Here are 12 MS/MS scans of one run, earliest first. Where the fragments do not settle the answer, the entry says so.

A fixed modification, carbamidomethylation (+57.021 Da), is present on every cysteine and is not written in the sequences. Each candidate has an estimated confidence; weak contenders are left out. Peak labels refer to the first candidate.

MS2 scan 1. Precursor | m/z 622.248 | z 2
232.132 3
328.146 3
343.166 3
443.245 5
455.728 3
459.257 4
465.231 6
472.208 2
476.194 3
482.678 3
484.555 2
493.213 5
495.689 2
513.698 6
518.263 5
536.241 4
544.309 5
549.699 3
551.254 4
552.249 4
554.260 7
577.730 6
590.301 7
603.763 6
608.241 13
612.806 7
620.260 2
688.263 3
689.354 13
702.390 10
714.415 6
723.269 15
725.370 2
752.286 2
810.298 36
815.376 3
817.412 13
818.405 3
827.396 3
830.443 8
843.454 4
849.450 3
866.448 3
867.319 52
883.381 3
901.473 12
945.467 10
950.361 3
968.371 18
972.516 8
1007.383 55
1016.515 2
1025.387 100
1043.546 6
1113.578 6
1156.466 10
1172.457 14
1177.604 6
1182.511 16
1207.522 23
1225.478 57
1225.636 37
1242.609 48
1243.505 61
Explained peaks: 493.213 y(4), 608.241 y(5) +D, 723.269 y(6) +D, 810.298 y(7) +S, 867.319 y(8) +G, 968.371 y(9) +T, 1025.387 y(10) +G, 1172.457 y(11) +F, 950.361 y(9)-18, 1007.383 y(10)-18, 577.730 y(11)-18^2
Ranking:
#1 AFGTGSDDASCR: high, 99%

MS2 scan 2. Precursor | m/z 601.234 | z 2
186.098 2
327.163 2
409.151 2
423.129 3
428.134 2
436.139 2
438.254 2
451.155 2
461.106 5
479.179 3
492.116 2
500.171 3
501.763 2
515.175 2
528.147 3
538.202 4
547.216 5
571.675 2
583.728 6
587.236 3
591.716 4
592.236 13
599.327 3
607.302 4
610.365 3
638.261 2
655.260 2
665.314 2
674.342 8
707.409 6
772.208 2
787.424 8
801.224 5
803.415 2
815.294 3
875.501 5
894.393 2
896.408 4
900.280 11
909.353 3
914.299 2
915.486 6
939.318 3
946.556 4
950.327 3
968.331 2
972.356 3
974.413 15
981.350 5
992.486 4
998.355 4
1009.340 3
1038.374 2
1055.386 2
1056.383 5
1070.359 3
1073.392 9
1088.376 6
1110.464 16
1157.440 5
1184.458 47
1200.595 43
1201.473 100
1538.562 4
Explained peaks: 655.260 y(6), 815.294 y(7) +C, 1088.376 y(10) +DSA, 547.216 b(5), 998.355 b(9), 1055.386 b(10) +G, 1070.359 y(10)-18, 592.236 prec-18^2, 1201.473 prec
Ranking:
#1 LDSACEAVVGK with an iron(III) ion in place of three protons (+52.911 Da); the site is not settled: low, 40%

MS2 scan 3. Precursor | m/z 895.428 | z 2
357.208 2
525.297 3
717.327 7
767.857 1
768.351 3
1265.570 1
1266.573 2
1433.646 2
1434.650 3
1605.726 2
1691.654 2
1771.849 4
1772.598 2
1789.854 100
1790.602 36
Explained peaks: 1265.570 y(13), 1433.646 y(15) +PA, 717.327 y(15)^2, 767.857 y(16)^2 +T, 1605.726 y(17) +A, 357.208 b(4), 525.297 b(6) +PA, 1789.854 prec, 1434.650 y(15) 13C
Ranking:
#1 LAATPAPTGDGGYNAQGTK: low, 60%

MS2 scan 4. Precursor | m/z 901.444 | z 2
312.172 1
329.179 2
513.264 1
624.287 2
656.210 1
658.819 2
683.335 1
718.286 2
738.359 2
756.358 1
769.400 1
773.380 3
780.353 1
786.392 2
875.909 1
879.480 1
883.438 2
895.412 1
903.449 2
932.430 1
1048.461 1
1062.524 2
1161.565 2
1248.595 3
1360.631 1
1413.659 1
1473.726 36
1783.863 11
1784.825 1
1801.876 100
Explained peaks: 773.380 y(7), 1161.565 y(11), 1248.595 y(12) +S, 329.179 b(3) +QSI, 1801.876 prec
Ranking:
#1 QSIPQSTTSVVEDGTPR: fairly high, 90%

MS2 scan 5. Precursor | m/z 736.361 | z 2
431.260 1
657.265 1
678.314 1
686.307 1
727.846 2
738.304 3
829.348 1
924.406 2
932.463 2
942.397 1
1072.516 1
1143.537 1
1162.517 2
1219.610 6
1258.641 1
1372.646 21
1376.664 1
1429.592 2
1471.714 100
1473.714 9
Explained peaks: 431.260 y(4), 932.463 y(9), 1162.517 y(11) +DD, 1372.646 y(13) +PL, 942.397 b(9), 678.314 y(13)-17^2, 924.406 b(9)-18, 727.846 prec-17^2, 1471.714 prec
Ranking:
#1 VPLDDSEDAVVANK: fairly high, 90%

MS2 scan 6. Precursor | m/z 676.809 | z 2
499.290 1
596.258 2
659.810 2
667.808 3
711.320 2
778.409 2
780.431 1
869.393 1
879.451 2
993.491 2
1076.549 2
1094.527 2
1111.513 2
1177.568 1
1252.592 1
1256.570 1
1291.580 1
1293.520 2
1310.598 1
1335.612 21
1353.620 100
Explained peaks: 499.290 y(4), 780.431 y(7)-18, 667.808 prec-18^2
Ranking:
#1 KLEMEGLPNLR plus an iron(III) ion in place of three protons (+52.911 Da), site not determined: low, 40%

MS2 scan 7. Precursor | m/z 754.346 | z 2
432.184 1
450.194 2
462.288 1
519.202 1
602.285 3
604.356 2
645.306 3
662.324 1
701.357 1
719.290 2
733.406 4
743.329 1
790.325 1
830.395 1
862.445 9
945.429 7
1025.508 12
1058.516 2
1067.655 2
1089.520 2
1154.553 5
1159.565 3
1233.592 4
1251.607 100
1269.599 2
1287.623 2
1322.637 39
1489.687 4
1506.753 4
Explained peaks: 602.285 y(5), 701.357 y(6) +V, 830.395 y(7) +E, 945.429 y(8) +D, 1058.516 y(9) +I, 1159.565 y(10) +T, 1287.623 y(11) +Q, 450.194 b(4), 1269.599 y(11)-18, 432.184 b(4)-18, 790.325 b(7)-17
Ranking:
#1 GYQTIDEVYVHPS: fairly high, 90%

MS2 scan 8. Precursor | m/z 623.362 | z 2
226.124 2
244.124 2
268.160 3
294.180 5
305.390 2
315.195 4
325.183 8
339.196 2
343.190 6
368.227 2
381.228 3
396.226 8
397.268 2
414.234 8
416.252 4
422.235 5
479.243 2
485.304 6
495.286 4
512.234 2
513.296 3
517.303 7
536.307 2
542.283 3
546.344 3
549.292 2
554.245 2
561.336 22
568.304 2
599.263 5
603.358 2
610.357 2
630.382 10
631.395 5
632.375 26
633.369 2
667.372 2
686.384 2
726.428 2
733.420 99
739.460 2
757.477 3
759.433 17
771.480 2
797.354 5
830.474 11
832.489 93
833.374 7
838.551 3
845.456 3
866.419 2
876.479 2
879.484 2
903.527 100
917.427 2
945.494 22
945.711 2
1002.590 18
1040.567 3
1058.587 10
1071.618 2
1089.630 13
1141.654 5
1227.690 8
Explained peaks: 294.180 y(2) +FK, 561.336 y(5) +PAV, 632.375 y(6) +A, 733.420 y(7) +T, 832.489 y(8) +V, 903.527 y(9) +A, 1002.590 y(10) +V, 1089.630 y(11) +S, 414.234 b(5), 513.296 b(6) +V, 1071.618 y(11)-18, 536.307 y(11)-18^2, 325.183 b(4)-18, 396.226 b(5)-18, 495.286 b(6)-18, 667.372 b(8)-18, 485.304 a(6)
Ranking:
#1 GVSVAVTAPAVFK: high, 99%

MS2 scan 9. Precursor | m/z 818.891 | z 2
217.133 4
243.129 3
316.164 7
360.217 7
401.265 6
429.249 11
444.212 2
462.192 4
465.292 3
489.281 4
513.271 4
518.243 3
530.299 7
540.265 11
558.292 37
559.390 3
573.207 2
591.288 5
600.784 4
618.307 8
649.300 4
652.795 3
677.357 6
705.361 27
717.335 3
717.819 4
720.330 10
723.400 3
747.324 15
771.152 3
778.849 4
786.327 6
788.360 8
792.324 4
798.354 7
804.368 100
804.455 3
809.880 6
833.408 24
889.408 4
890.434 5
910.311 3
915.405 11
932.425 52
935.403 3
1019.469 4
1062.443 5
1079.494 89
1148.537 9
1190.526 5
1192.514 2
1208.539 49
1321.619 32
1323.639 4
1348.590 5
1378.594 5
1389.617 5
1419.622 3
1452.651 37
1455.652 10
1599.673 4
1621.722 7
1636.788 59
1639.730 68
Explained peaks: 360.217 y(4), 618.307 y(6) +EE, 804.368 y(8) +GE, 932.425 y(9) +Q, 1079.494 y(10) +F, 1208.539 y(11) +E, 1321.619 y(12) +L, 1452.651 y(13) +M, 316.164 b(3) +ALM, 429.249 b(4) +L, 558.292 b(5) +E, 705.361 b(6) +F, 833.408 b(7) +Q, 890.434 b(8) +G, 1019.469 b(9) +E, 1148.537 b(10) +E, 1348.590 b(12) +EA, 1419.622 b(13) +A, 915.405 y(9)-17, 1190.526 y(11)-18, 652.795 y(12)-17^2, 717.819 y(13)-18^2, 530.299 a(5), 809.880 prec-18^2, 462.192 int EFQG
Ranking:
#1 ALMLEFQGEEEAAAK: high, 99%

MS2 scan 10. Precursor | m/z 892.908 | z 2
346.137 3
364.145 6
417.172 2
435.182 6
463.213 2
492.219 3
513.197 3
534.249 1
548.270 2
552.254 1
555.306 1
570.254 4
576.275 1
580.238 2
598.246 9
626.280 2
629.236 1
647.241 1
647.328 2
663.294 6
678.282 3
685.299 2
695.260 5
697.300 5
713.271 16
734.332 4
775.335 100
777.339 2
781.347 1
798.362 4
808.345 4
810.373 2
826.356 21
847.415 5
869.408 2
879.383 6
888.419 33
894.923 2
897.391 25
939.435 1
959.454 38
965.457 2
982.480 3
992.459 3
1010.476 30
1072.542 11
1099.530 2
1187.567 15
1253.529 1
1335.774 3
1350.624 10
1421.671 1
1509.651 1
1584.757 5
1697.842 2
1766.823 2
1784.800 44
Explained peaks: 492.219 y(5), 678.282 y(7) +GE, 775.335 y(8) +P, 888.419 y(9) +L, 959.454 y(10) +A, 1072.542 y(11) +I, 1187.567 y(12) +D, 1421.671 y(14) +AY, 364.145 b(3) +EAY, 435.182 b(4) +A, 598.246 b(5) +Y, 713.271 b(6) +D, 826.356 b(7) +I, 897.391 b(8) +A, 1010.476 b(9) +L, 1350.624 b(13), 346.137 b(3)-18, 417.172 b(4)-18, 580.238 b(5)-18, 695.260 b(6)-18, 808.345 b(7)-18, 879.383 b(8)-18, 992.459 b(9)-18, 570.254 a(5), 798.362 a(7), 982.480 a(9), 1784.800 prec, 463.213 int AYDI, 513.197 int YAYD
Ranking:
#1 EAYAYDIALPGEGCAGK: high, 99%

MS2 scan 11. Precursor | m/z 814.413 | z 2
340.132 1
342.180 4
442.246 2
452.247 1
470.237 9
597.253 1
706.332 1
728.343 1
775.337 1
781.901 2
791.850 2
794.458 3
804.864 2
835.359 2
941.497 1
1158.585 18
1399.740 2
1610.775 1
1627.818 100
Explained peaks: 706.332 y(6), 835.359 y(7) +E, 1158.585 y(10) +PLL, 1399.740 y(12) +LQ, 342.180 b(3) +PML, 470.237 b(4) +Q, 442.246 a(4), 1627.818 prec
Ranking:
#1 PMLQPLLEETEEAK: fairly high, 90%

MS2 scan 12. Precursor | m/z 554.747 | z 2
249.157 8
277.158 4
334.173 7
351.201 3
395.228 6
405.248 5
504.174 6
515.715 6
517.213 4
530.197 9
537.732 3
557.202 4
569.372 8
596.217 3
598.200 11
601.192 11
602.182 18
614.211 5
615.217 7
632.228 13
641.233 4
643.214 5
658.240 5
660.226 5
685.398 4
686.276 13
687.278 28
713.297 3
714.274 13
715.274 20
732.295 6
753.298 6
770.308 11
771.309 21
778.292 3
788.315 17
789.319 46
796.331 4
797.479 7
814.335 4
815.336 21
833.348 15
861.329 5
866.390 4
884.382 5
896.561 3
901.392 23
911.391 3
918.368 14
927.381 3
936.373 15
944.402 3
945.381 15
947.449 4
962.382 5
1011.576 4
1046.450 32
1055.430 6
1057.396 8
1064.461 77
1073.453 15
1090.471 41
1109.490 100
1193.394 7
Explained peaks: 395.228 y(3) +FTK, 277.158 b(2) +YL, 334.173 b(3) +G, 601.192 b(5) +VD[Cation:Fe], 714.274 b(6) +L, 861.329 b(7) +F, 962.382 b(8) +T, 658.240 y(5)-18, 814.335 y(7)-18, 249.157 a(2), 686.276 a(6)
Ranking:
#1 YLGVDLFTK with an iron(III) ion in place of three protons (+52.911 Da); the site is not settled: low, 40%

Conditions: Sample organism: Periconia digitata. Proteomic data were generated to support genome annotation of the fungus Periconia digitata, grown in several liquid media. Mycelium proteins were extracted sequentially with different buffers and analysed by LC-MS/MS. Sample conditions: strain: Y3 (CNCM I-4278); material: mycelium. The peptides result from digestion with trypsin. Measurements were performed with timsTOF Pro as the instrument.